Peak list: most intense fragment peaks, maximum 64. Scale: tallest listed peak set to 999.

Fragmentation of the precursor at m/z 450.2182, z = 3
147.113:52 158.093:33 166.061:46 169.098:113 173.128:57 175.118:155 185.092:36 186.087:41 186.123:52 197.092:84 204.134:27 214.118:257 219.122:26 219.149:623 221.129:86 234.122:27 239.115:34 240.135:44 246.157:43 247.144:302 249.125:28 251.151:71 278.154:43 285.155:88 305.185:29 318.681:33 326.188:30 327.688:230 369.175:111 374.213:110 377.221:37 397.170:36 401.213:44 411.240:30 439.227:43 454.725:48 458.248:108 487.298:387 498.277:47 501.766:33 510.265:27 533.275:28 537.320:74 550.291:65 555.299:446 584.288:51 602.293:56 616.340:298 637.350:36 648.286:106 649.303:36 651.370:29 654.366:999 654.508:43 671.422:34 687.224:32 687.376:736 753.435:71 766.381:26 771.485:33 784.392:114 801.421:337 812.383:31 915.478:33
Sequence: HTLSYVDNNTGK (prob. 90%)
PTMs: none
Formula: C57H89N17O21
Error: -6.8 ppm
Matched intensity: 7%
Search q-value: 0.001
Measured neutral mass: 1347.633 Da
Residues whose order the peaks leave open: H1-T2, L3-S4
Annotated peaks:
  147.113 y1
  204.134 y2
  305.185 y3
  533.275 y5
  648.286 y6
  239.115 b2
  439.227 b4
  602.293 b5
  186.123 y2-H2O
  401.213 y4-H2O
  584.288 b5-H2O
Likely interfering peptide: FVVGSHVR (2+, m/z 450.76): y1 175.118, b2 247.144, y4 498.277, y5 555.299, y6 654.366, y7 753.435

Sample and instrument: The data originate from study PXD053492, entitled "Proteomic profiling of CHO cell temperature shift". The origin of the sample is Cricetulus griseus. Sample details: strain: CHO-K1 (monoclonal antibody producing); material: cells; medium: SFM-II; treatment: 37 °C (no shift). Cleaved with trypsin. Recorded with HCD fragmentation (instrument: Orbitrap Eclipse).